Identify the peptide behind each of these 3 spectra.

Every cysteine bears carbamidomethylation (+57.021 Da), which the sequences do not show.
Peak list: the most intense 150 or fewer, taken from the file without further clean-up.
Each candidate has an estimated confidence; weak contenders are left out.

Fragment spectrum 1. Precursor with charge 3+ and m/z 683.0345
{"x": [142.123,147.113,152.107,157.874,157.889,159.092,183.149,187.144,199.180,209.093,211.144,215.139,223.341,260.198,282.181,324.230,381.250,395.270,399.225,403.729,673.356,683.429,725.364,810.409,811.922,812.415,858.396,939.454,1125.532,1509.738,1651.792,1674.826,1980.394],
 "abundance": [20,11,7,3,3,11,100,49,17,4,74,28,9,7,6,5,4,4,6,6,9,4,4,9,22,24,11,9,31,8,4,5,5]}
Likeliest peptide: LTPLLGLDVWEHSYYLK
Match confidence: secure, 99%
Ions assigned:
y1+	147.113
immonium W	159.092
a2+	187.144
b2+	215.139
y2+	260.198
internal-PLL	324.230
internal-PLLG	381.250
internal-LGLD	399.225
y5+	673.356
y6+	810.409
y13++	811.922
y7+	939.454
y8+	1125.532
y12+	1509.738

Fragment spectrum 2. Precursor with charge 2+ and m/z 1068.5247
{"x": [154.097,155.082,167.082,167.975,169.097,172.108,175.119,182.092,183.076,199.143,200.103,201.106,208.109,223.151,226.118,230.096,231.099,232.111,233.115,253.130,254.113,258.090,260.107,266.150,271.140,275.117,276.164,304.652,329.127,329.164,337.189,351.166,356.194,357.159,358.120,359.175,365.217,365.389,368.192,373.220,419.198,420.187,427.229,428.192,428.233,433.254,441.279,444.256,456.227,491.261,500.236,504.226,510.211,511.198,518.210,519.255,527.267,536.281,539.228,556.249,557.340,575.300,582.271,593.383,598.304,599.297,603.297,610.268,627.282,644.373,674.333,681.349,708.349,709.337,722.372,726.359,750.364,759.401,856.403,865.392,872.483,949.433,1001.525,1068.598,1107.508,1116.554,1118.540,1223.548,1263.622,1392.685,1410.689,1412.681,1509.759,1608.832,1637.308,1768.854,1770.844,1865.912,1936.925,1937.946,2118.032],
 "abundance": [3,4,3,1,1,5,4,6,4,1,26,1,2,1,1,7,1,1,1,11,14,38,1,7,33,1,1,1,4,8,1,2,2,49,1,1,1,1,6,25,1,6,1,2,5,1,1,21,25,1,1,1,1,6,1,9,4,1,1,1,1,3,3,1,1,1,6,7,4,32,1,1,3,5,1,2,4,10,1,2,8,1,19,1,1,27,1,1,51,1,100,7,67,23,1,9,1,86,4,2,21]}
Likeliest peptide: QAAPCVVFFDEIDSIAPTR
Match confidence: secure, 99%
Ions assigned:
internal-AP	169.097
a2+	172.108
y1+	175.119
b2-H2O+	182.092
b2-NH3+	183.076
internal-VV	199.143
b2+	200.103
b2+ isotope	201.106
internal-PC-CO	230.096
internal-PC-CO isotope	231.099
internal-CV-CO	232.111
b3-H2O+	253.130
b3-NH3+	254.113
internal-PC	258.090
internal-CV	260.107
b3+	271.140
y2+	276.164
internal-APC	329.127
b4-NH3+	351.166
y3-NH3+	356.194
internal-PCV	357.159
internal-CVV	359.175
b4+	368.192
y3+	373.220
y4-NH3+	427.229
y4+	444.256
internal-PCVV	456.227
b5-H2O+	510.211
b5-NH3+	511.198
y5+	557.340
internal-PCVVF	603.297
b6-NH3+	610.268
y6+	644.373
b7-H2O+	708.349
b7-NH3+	709.337
b7+	726.359
internal-PCVVFF	750.364
y7+	759.401
b8-NH3+	856.403
y8+	872.483
y9+	1001.525
y10+	1116.554
y11+	1263.622
y12-H2O+	1392.685
y12+	1410.689
y13+	1509.759
y14+	1608.832
y15+	1768.854
y16+	1865.912

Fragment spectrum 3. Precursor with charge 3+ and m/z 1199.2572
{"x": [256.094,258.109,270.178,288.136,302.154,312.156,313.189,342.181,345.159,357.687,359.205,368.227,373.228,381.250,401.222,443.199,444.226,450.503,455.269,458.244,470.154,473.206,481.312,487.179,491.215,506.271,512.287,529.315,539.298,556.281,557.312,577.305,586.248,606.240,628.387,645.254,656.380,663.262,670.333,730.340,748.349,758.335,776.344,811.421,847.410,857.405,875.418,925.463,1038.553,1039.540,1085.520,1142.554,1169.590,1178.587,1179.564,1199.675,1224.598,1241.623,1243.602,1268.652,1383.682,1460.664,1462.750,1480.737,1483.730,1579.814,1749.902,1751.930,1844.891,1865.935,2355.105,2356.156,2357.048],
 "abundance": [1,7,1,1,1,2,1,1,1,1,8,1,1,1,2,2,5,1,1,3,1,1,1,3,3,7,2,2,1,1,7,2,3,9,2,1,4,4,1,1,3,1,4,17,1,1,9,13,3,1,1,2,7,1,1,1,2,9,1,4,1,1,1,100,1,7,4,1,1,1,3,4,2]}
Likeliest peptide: GVVGMLVNQEDVPYTEDGLVPDVMINPHAFPSR
Match confidence: secure, 99%
Ions assigned:
internal-QE	258.109
internal-VGM	288.136
internal-GML	302.154
internal-DVP	312.156
b4+	313.189
y3-NH3+	342.181
y6++	357.687
y3+	359.205
internal-VGML	401.222
internal-PDVM	443.199
b5+	444.226
internal-MLVN	458.244
internal-NQED	487.179
internal-PYTE	491.215
y4+	506.271
a6+	529.315
b6-H2O+	539.298
internal-PDVMI	556.281
b6+	557.312
y5+	577.305
internal-PYTED	606.240
a7+	628.387
b7+	656.380
internal-PYTEDG	663.262
y7+	811.421
y8+	925.463
y9+	1038.553
b11+	1142.554
y10+	1169.590
b12-NH3+	1224.598
b12+	1241.623
y11+	1268.652
y12+	1383.682
y13+	1480.737
b14-H2O+	1483.730
y14+	1579.814
y16+	1749.902

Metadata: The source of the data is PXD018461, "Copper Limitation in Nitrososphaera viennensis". Species sampled: Nitrososphaera viennensis EN76. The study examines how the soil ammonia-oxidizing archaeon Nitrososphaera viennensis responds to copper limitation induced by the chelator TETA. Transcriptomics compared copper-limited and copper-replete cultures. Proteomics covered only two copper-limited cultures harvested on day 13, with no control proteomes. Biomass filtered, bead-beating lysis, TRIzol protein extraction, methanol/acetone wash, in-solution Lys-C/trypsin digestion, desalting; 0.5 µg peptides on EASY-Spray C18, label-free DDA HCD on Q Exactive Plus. enzyme=trypsin. Instrument: Q Exactive Plus. The software merged each recognised isotope cluster into one peak at charge 1.